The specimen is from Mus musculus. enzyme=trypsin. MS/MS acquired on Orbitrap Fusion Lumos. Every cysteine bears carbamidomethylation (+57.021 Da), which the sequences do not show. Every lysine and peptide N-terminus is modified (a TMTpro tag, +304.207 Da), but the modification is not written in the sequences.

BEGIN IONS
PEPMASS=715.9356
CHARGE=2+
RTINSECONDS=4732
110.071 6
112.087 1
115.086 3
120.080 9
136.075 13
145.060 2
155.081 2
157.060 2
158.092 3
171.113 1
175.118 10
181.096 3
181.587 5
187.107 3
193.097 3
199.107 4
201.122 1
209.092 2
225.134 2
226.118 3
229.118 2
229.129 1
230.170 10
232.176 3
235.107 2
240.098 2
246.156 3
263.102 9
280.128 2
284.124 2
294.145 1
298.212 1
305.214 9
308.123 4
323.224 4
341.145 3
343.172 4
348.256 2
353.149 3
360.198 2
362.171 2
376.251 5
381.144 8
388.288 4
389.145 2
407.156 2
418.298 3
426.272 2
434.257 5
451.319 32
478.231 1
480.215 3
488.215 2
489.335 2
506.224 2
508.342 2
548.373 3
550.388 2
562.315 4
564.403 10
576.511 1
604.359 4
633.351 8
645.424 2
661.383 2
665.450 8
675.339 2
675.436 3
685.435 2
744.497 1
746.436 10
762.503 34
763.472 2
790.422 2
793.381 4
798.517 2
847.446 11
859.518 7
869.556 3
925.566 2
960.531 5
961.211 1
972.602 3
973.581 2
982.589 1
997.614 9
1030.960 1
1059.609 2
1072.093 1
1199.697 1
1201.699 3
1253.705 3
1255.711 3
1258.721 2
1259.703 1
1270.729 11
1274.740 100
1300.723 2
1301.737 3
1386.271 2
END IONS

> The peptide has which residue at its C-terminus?
Arginine (R).

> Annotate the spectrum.
imm R-NH3 112.087; y1-NH3+ 158.092; y1+ 175.118; y2-NH3+ 229.129; y2+ 246.156; intact tag 305.214; y3-NH3+ 343.172; y3+ 360.198; b1+ 434.257; b2+ 562.315; b3+ 633.351; y6+ 685.435; b4+ 746.436; y7+ 798.517; b5+ 859.518; y8+ 869.556; b6+ 972.602; y9+ 997.614

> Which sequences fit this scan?
1) EQAIILVNAR (99%)

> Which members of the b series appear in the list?
b1, b2, b3, b4, b5 and b6.